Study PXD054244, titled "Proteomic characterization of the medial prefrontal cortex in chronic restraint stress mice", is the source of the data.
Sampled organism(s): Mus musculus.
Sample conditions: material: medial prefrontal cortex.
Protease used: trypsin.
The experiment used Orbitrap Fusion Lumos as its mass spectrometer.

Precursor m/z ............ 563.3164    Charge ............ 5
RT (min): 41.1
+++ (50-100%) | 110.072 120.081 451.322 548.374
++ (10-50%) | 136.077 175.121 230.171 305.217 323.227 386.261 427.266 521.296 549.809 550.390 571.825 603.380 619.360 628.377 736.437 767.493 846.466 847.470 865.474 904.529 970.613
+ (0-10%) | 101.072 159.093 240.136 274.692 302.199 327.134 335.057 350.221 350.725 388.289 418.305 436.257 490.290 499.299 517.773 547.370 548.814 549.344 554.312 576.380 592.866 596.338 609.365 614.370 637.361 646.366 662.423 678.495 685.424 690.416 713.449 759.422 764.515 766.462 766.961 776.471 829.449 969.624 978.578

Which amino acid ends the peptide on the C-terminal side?
Lysine, written K.

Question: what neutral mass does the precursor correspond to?
The neutral mass is 2811.546 Da, from (m/z − 1.00728) × 5.

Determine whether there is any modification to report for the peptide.
Yes, the peptide is modified: a TMTpro tag on the N-terminus and a TMTpro tag on K20.

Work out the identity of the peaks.
120.081 -> immonium F, 110.072 -> immonium H, 451.322 -> y1, 548.374 -> y2, 571.825 -> b7^2, 619.360 -> b8-H2O^2, 305.217 -> cleaved tag, 904.529 -> b5, 427.266 -> y5^2, 521.296 -> b6^2, 549.344 -> b2, 274.692 -> y2^2, 436.257 -> b1, 685.424 -> y3, 662.423 -> b3, 776.471 -> b4, 101.072 -> immonium Q

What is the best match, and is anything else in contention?
(+304.21)-MLINQHTLLFGGDTNPAHPK(+304.21)
Conf.: very strong

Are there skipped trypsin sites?
Zero missed sites.

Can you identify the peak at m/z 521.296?
At m/z 521.296: b6^2, corresponding to the first 6 residues (MLINQH), charge 2+.

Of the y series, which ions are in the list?
y1, y2, y3 and y5.